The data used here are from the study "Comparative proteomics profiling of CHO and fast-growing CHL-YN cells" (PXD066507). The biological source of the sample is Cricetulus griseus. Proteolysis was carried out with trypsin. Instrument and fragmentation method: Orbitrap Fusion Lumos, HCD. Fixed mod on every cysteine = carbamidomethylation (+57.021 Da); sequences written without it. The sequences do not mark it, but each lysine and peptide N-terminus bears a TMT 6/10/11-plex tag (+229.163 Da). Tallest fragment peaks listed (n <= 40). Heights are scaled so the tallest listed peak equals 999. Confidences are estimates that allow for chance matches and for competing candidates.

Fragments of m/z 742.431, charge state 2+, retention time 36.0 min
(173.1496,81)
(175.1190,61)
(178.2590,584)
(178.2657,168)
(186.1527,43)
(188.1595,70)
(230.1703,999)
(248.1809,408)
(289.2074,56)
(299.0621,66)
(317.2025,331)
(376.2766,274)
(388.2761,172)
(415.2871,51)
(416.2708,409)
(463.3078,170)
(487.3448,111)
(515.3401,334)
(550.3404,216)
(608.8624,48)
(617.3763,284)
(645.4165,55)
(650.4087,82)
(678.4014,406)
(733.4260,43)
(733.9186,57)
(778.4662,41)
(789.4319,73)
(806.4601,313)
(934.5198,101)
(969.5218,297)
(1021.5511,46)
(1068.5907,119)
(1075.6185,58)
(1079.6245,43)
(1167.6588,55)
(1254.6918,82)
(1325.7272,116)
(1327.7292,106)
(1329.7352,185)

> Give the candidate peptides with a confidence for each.
SVVYQQSSK
Est. probability: 99%

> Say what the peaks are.
cleaved tag	230.17
a1	289.21
b1	317.20
y1	376.28
a2	388.28
b2	416.27
y2	463.31
a3	487.34
b3	515.34
y3	550.34
a4	650.41
b4	678.40
p-H2O²⁺	733.43
p-NH3²⁺	733.92
a5	778.47
b5-NH3	789.43
b5	806.46
b6	934.52
y6	969.52
b7	1021.55
y7	1068.59
y8	1167.66